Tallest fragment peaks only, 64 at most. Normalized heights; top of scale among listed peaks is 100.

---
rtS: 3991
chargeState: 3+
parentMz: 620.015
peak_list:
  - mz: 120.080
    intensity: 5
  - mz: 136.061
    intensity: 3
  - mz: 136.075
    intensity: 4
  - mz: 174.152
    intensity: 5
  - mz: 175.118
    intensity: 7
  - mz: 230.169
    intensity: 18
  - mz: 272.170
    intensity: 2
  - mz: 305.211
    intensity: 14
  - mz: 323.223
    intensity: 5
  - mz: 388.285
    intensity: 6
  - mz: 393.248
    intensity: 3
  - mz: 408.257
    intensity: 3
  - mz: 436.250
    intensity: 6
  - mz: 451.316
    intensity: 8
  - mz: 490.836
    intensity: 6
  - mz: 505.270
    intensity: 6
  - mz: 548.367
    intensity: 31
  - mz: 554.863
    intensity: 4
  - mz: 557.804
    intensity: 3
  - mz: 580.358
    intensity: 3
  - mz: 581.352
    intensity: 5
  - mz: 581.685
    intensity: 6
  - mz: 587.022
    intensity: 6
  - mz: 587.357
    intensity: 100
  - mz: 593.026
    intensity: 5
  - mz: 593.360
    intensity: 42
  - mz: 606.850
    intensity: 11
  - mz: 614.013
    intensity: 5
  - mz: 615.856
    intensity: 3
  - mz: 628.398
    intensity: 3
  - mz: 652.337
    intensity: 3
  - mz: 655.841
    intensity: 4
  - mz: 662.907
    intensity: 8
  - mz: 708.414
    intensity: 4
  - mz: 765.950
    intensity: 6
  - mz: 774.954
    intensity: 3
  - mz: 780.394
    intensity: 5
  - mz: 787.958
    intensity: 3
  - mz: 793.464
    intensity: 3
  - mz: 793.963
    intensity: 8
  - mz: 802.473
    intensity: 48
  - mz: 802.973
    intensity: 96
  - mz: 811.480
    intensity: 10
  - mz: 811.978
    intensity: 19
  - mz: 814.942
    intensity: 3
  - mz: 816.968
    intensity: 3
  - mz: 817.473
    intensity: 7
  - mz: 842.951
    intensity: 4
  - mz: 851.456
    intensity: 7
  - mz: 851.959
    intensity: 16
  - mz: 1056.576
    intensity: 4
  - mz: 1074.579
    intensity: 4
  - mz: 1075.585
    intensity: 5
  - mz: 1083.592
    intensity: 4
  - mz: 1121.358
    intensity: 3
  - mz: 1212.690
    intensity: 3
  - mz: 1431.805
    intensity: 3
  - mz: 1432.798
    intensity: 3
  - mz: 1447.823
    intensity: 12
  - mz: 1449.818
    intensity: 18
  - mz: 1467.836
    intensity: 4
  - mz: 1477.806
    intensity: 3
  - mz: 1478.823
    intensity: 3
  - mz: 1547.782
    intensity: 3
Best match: [+304.2071]-MS[+79.9663]FQK[+304.2071]PK[+304.2071] (confident)
Modifications: a TMTpro tag on the N-terminus, phosphorylation on S2, a TMTpro tag on K5 and a TMTpro tag on K7
Molecular formula: C63[13C]21H140N13[15N]6O22PS
Calculated monoisotopic mass: 1857.0405 Da
Bonds covered: 6 of 6
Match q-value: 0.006
Order not fixed by the main ion series: none
What each peak is: 120.08 (imm(F)); 305.21 (cleaved tag); 408.26 (a1); 436.25 (b1); 451.32 (y1); 490.84 (y3(2+)); 505.27 (b2-H3PO4); 548.37 (y2); 554.86 (y4(2+)); 587.36 (precursor-H3PO4(3+)); 606.85 (b5-H3PO4(2+)); 614.01 (precursor-H2O(3+)); 628.40 (y5(2+)); 652.34 (b3-H3PO4); 655.84 (b5(2+)); 662.91 (y6-H3PO4(2+)); 780.39 (b4-H3PO4); 1212.69 (b5-H3PO4)

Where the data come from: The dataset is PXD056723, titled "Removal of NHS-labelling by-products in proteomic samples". The study covers Homo sapiens and Bos taurus. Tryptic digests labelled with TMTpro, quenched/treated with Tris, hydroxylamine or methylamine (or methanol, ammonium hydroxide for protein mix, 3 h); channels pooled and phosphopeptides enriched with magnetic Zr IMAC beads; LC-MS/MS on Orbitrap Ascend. The digestion used trypsin. Spectra from Orbitrap Ascend, fragmentation method HCD.